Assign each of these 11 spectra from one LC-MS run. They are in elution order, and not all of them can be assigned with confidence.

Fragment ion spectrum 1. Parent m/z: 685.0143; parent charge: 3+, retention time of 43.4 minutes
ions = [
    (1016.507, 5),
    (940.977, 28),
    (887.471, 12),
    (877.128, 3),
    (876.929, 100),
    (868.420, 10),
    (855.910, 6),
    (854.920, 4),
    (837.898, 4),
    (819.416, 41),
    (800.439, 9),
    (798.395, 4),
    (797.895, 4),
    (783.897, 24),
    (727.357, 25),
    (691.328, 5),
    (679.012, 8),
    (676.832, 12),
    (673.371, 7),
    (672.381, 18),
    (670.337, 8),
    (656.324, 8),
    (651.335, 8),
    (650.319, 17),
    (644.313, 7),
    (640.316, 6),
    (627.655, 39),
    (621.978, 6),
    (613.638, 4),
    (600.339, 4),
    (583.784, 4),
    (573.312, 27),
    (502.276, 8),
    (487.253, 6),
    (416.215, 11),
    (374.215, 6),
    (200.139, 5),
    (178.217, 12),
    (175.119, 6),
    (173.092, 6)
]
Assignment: TAKDALTSVQESQVAQQAR, carrying a sodium ion in place of a proton (+21.982 Da) at an undetermined site 0.90
Precursor neutral mass: 2052.021 Da
Peak labels: 175.119: y1 | 374.215: y3 | 502.276: y4 | 573.312: y5 | 672.381: y6 | 800.439: y7 | 676.832: y12^2 | 727.357: y13^2 | 783.897: y14^2 | 819.416: y15^2 | 876.929: y16^2 | 940.977: y17^2 | 627.655: y17^3 | 651.335: y18^3 | 173.092: b2 | 416.215: b4 | 487.253: b5 | 600.339: b6 | 583.784: b11^2 | 691.328: b13^2 | 868.420: y16-NH3^2 | 679.012: parent-H2O^3 | 200.139: internal AK

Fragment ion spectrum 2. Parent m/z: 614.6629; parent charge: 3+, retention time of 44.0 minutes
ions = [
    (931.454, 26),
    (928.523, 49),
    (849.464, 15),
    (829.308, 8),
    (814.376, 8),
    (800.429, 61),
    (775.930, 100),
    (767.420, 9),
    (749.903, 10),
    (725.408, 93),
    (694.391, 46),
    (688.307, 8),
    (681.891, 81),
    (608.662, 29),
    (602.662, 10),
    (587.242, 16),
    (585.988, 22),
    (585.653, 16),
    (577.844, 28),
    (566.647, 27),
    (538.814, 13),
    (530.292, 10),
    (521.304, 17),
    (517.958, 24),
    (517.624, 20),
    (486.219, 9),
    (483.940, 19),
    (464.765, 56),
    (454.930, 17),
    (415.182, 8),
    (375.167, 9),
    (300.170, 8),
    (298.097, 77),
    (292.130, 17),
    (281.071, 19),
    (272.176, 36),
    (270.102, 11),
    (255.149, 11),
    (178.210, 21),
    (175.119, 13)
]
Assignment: SGFTSHALQLNNRQIR 0.40
Precursor neutral mass: 1840.967 Da
Peak labels: 175.119: y1 | 521.304: y8^2 | 577.844: y9^2 | 681.891: y11^2 | 725.408: y12^2 | 775.930: y13^2 | 517.624: y13^3 | 849.464: y14^2 | 566.647: y14^3 | 585.653: y15^3 | 292.130: b3 | 688.307: b7 | 767.420: y13-NH3^2 | 375.167: b4-H2O | 608.662: parent-H2O^3 | 517.958: y13^3 isotope | 585.988: y15^3 isotope

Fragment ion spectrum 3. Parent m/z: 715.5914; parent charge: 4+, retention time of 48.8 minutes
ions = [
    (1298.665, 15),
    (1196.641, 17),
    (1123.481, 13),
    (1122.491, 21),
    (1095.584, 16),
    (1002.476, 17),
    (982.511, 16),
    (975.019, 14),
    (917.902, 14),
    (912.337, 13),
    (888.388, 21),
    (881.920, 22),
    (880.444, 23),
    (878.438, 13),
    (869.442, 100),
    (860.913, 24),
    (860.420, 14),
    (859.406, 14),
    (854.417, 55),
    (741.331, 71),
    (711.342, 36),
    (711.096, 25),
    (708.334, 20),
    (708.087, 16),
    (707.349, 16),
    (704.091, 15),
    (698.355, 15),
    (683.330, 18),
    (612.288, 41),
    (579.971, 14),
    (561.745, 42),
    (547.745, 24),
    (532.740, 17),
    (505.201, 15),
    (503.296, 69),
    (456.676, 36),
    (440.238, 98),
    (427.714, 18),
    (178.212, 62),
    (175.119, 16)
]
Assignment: SGQSEDRQPLPGQQMTLKIEGDHGAR with an aluminium ion in place of three protons (+23.958 Da); the site is not settled 0.40
Precursor neutral mass: 2858.336 Da
Peak labels: 175.119: y1 | 440.238: y4 | 612.288: y6 | 741.331: y7 | 854.417: y8 | 427.714: y8^2 | 982.511: y9 | 1095.584: y10 | 1196.641: y11 | 869.442: y16^2 | 579.971: y16^3 | 912.337: b8 | 456.676: b8^2 | 505.201: b9^2 | 1122.491: b10 | 561.745: b10^2 | 711.096: parent-H2O^4 | 711.342: parent-NH3^4

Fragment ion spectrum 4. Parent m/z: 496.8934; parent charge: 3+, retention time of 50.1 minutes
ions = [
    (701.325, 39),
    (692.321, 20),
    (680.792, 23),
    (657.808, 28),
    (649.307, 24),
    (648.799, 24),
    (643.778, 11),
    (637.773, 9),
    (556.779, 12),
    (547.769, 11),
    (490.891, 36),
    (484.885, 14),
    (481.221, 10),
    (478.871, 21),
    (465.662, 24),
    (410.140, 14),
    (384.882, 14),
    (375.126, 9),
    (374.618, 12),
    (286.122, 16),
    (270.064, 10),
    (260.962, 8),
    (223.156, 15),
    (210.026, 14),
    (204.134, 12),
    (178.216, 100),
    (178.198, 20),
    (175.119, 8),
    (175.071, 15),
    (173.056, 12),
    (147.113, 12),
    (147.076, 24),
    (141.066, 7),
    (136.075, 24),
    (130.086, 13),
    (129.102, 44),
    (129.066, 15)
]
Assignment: SSSDLTWDNLKGK, carrying a calcium ion in place of two protons (+37.947 Da) at an undetermined site 0.90
Precursor neutral mass: 1487.658 Da
Peak labels: 147.113: y1 | 204.134: y2 | 223.156: y4^2 | 556.779: y9^2 | 657.808: y11^2 | 701.325: y12^2 | 175.071: b2 | 129.102: y1-H2O | 130.086: y1-NH3 | 547.769: y9-H2O^2 | 648.799: y11-H2O^2 | 692.321: y12-H2O^2 | 147.076: a2 | 490.891: parent-H2O^3

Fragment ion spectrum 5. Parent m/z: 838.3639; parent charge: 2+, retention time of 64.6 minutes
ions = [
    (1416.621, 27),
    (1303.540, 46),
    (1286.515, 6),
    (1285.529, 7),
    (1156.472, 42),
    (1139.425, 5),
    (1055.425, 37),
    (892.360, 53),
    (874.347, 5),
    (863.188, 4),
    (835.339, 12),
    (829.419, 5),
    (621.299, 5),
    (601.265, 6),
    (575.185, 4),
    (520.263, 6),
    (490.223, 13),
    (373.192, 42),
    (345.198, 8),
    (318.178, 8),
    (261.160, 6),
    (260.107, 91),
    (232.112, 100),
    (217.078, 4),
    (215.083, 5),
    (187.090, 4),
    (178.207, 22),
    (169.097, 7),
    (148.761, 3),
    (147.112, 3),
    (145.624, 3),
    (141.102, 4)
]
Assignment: C(cam)VLFTYGGC(cam)QGN(deam)GNK 0.95
Explained intensity: 87%; Precursor neutral mass: 1674.713 Da
Peak labels: 147.112: y1 | 318.178: y3 | 490.223: y5 | 835.339: y8 | 892.360: y9 | 1055.425: y10 | 1156.472: y11 | 1303.540: y12 | 1416.621: y13 | 260.107: b2 | 373.192: b3 | 520.263: b4 | 601.265: y6-NH3 | 1285.529: y12-H2O | 1286.515: y12-NH3 | 232.112: a2 | 345.198: a3 | 261.160: internal LF

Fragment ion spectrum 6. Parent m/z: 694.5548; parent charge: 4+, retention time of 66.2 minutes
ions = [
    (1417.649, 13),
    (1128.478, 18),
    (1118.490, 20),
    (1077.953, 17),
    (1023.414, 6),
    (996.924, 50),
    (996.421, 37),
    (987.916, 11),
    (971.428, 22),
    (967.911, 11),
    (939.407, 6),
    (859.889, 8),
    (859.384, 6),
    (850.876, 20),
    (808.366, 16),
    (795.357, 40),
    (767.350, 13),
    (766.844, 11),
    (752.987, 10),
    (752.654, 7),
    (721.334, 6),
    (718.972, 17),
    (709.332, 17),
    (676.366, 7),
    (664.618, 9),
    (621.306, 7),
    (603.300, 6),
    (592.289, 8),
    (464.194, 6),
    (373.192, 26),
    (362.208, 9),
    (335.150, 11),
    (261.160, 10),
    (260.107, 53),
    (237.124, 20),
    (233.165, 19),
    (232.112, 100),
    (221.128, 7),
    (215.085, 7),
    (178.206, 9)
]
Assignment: C(cam)VLFTYGGC(cam)QGN(deam)GNKFYSEKEC(cam)R 0.99
Explained intensity: 92%; Precursor neutral mass: 2774.190 Da
Peak labels: 335.150: y2 | 464.194: y3 | 592.289: y4 | 721.334: y5 | 808.366: y6 | 971.428: y7 | 1118.490: y8 | 1417.649: y11 | 709.332: y11^2 | 766.844: y12^2 | 795.357: y13^2 | 859.384: y14^2 | 939.407: y15^2 | 967.911: y16^2 | 996.421: y17^2 | 664.618: y17^3 | 1077.953: y18^2 | 718.972: y18^3 | 1128.478: y19^2 | 752.654: y19^3 | 260.107: b2 | 373.192: b3 | 621.306: b5 | 850.876: y14-NH3^2 | 987.916: y17-NH3^2 | 603.300: b5-H2O | 232.112: a2 | 233.165: internal LF-CO | 261.160: internal LF | 362.208: internal LFT | 752.987: y19^3 isotope | 767.350: y12^2 isotope | 859.889: y14^2 isotope | 996.924: y17^2 isotope

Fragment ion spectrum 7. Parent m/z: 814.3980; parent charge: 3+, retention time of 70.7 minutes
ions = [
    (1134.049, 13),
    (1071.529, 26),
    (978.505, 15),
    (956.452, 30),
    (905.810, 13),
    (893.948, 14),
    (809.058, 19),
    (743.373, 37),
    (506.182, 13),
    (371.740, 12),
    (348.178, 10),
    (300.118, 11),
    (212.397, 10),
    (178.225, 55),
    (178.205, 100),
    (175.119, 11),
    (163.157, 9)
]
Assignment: C(pyrocam)REILSVDC(cam)SANNPAQAQLRR 0.35
Precursor neutral mass: 2440.172 Da
Peak labels: 175.119: y1 | 743.373: y13^2 | 893.948: y16^2 | 1071.529: y19^2 | 300.118: b2 | 956.452: b8 | 1134.049: b20^2

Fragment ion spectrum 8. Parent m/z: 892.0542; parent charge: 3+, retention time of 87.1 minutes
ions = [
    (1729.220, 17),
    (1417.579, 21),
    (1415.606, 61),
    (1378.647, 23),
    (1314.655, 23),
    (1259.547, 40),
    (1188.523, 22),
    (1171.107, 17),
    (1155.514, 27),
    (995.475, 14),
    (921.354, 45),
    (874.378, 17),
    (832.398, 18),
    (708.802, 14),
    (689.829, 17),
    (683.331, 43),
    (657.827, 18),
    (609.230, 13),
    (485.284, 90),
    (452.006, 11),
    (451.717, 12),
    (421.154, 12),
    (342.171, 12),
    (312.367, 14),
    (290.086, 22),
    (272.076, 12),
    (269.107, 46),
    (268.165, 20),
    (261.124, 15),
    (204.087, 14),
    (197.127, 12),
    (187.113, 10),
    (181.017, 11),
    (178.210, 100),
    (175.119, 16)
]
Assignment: NYC(cam)RN(deam)PDPVAAPYC(cam)YTMDPNVR 0.45; alternatively N(deam)YC(cam)RNPDPVAAPYC(cam)YTMDPNVR 0.40
The doubt is over which residue is modified.
Precursor neutral mass: 2673.141 Da
Peak labels (top candidate): 175.119: y1 | 485.284: y4 | 832.398: y7 | 1415.606: y11 | 921.354: b7 | 1259.547: b11 | 268.165: internal PVA | 421.154: internal PYC(cam)

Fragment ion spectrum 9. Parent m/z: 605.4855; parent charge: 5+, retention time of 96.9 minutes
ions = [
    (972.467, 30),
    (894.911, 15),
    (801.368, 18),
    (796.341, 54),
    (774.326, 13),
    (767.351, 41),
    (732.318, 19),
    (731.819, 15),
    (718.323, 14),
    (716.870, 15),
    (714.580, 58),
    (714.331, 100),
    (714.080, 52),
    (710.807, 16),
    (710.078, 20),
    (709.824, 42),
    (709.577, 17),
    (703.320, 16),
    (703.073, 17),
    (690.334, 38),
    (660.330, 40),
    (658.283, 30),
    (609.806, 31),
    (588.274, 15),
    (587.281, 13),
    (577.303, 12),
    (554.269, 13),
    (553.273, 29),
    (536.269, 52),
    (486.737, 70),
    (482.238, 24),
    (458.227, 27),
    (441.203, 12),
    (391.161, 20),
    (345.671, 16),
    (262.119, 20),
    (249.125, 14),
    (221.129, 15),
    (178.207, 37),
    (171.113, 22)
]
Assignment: AVDTVHTPEAAANFELTFVGPQHAGSYR with a calcium ion in place of two protons (+37.947 Da) (unlocalised) 0.40
Precursor neutral mass: 3022.391 Da
Peak labels: 482.238: y4 | 553.273: y5 | 690.334: y6 | 345.671: y6^2 | 458.227: y8^2 | 972.467: y9 | 486.737: y9^2 | 536.269: y10^2 | 609.806: y11^2 | 660.330: y12^2 | 716.870: y13^2 | 767.351: y21^3 | 171.113: b2 | 658.283: b13^2 | 731.819: b14^2 | 796.341: b15^2 | 801.368: y7-NH3 | 221.129: internal TF-CO | 249.125: internal TF | 262.119: internal NF | 391.161: internal NFE | 732.318: b14^2 isotope

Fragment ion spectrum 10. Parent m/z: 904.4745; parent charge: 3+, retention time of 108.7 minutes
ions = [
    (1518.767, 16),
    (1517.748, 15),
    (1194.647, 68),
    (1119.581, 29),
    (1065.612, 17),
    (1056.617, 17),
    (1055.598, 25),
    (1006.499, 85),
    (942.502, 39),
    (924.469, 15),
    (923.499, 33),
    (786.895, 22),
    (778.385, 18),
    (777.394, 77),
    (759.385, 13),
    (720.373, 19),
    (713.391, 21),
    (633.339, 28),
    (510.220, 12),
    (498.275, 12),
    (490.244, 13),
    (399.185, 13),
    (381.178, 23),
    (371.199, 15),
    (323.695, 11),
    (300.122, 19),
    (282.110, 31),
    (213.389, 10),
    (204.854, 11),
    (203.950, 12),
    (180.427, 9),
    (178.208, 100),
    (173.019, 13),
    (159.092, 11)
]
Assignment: GTLPKPTLWAEPDSVITQGSPM(ox)TLR 0.85; alternatively GTLPKPTLWAEPDSVITQGSP(ox)MTLR 0.05
The doubt is over which residue is modified.
Explained intensity: 51%; Precursor neutral mass: 2710.402 Da
Peak labels (top candidate): 633.339: y5 | 720.373: y6 | 777.394: y7 | 1006.499: y9 | 1119.581: y10 | 1517.748: y14 | 759.385: y14^2 | 1065.612: b10 | 1194.647: b11 | 713.391: y7-CH4SO | 942.502: y9-CH4SO | 399.185: internal PDSV | 498.275: internal PTLW | 159.092: imm. W

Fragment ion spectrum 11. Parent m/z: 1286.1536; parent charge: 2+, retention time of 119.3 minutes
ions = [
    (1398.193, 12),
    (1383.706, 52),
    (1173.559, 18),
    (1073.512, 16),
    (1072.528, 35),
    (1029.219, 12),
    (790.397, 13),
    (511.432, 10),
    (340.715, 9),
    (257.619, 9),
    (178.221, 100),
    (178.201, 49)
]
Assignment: DVVM(ox)TQSPLSLPITPGQPASISC(cam)R at M+1 0.55
Precursor neutral mass: 2570.293 Da (M+1 peak)
Peak labels: 790.397: y7 | 1072.528: y10 | 1173.559: y11 | 1383.706: y13

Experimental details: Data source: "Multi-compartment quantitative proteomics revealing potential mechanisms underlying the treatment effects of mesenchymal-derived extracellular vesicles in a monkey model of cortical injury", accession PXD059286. Species: Macaca mulatta. High Select depletion of abundant plasma proteins, detergent-cocktail extraction, precipitation and on-pellet trypsin digestion (SEPOD); nano-LC on 65 cm CSH C18 column, 180 min gradient, Orbitrap Fusion Lumos DDA, 240k MS1, HCD MS2 in Orbitrap. Recorded for this sample: material: depleted plasma; health: cortical injury of primary motor cortex; time: 14 days after injury (before second infusion). Digestion enzyme: trypsin. Instrument and fragmentation method: Orbitrap Fusion Lumos, HCD.